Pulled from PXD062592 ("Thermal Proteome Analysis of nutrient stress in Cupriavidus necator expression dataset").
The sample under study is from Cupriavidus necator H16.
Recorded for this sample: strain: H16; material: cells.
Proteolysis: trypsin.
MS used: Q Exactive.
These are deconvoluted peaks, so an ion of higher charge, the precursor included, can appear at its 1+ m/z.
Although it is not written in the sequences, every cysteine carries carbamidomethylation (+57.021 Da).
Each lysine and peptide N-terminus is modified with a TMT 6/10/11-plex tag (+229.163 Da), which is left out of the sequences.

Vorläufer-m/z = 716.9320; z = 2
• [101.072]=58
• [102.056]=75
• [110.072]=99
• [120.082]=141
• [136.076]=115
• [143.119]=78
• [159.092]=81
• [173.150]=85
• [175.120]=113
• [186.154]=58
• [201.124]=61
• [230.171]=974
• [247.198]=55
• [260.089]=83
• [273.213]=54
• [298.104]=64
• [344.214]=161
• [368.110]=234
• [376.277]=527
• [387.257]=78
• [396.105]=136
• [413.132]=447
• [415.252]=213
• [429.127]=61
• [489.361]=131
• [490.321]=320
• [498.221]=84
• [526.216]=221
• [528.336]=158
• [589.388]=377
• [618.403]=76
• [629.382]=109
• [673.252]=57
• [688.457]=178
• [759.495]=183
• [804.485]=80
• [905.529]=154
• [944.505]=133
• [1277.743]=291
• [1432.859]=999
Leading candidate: NAITWEIK
Chance of being right: 99%
Not ruled out: none
Elemental formula: C61[13C]8H111N13[15N]2O17; Calculated monoisotopic mass: 1431.8491 Da; Intensity explained: 52%; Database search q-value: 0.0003; From protein: ABC transporter substrate-binding protein (H16_A2642, Q0K8E7); Protein positions: 101-108; Order taken from the database: none
Fragment ions:
mz,ion
1432.859,p
230.171,tag ion
376.277,y(1)
415.252,b(2)
344.214,b(1)
528.336,b(3)
905.529,y(5)
944.505,b(6)
489.361,y(2)
629.382,b(4)
159.092,Imm-W
804.485,y(4)
387.257,a(2)
618.403,y(3)
102.056,Imm-E